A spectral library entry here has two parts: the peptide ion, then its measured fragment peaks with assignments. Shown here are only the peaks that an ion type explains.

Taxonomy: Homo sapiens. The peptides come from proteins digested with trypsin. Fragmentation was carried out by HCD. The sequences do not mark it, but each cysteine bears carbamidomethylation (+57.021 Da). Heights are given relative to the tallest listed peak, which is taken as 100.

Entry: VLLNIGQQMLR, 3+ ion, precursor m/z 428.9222
101.071:96 immonium Q
104.053:14 immonium M
175.119:98 y1
185.165:100 a2
213.160:75 b2
271.177:20 y2-NH3
288.203:63 y2
326.244:21 b3
341.218:27 internal LLN
419.244:58 y3
440.287:34 b4
530.277:23 y4-NH3
547.302:74 y4
658.332:16 y5-NH3
675.359:32 y5
715.356:31 y6-NH3
732.382:58 y6
845.461:9 y7
Assignment confidence: 0.99

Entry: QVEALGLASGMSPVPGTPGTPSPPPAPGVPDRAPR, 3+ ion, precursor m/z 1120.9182
101.071:9 a1
175.119:10 y1
200.139:39 a2
201.087:28 internal EA
211.107:14 b2-NH3
228.134:42 b2
300.155:14 internal VEA
339.166:10 b3-H2O
340.150:12 b3-NH3
357.176:35 b3
410.203:40 b4-H2O
411.186:50 b4-NH3
428.212:37 b4
482.768:30 y9²⁺
499.307:15 y4
513.304:10 a5
523.283:8 b5-H2O
524.270:35 b5-NH3
541.298:28 b5
570.324:13 a6
581.293:35 b6-NH3
598.317:37 b6
663.866:39 y13²⁺
711.400:11 b7
755.907:27 y15²⁺
765.415:8 b8-NH3
782.438:38 b8
883.468:38 y18²⁺
1011.031:85 y21²⁺
1109.088:63 y23²⁺
1115.247:49 prec-NH3³⁺
1152.605:48 y24²⁺
1218.130:20 y25²⁺
1246.639:50 y26²⁺
1290.150:78 y27²⁺
1325.672:85 y28²⁺
1410.730:100 y30²⁺
1502.773:24 y32²⁺
1567.297:14 y33²⁺
Assignment confidence: 0.99

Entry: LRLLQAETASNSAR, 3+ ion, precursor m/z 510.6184
101.071:19 immonium Q
102.055:28 immonium E
145.097:12 internal TA-CO
158.093:8 y1-NH3
159.077:6 internal AS
173.092:13 internal TA
175.119:32 y1
201.087:9 internal AE
202.082:5 internal SN
246.156:7 y2
253.166:17 b2-NH3
270.193:12 b2
312.713:7 b5²⁺
316.162:5 y3-NH3
333.188:13 y3
366.250:5 b3-NH3
383.276:13 b3
430.204:10 y4-NH3
447.231:31 y4
468.366:10 a4
496.361:39 b4
517.236:9 y5-NH3
534.263:100 y5
587.290:6 y6-H2O
596.425:11 a5
605.300:58 y6
624.419:56 b5
667.463:29 a6
678.429:7 b6-NH3
688.337:8 y7-H2O
695.457:41 b6
706.348:76 y7
796.505:15 a7
817.380:14 y8-H2O
824.499:27 b7
835.391:13 y8
888.417:8 y9-H2O
906.426:10 y9
907.536:10 b8-H2O
Assignment confidence: 0.99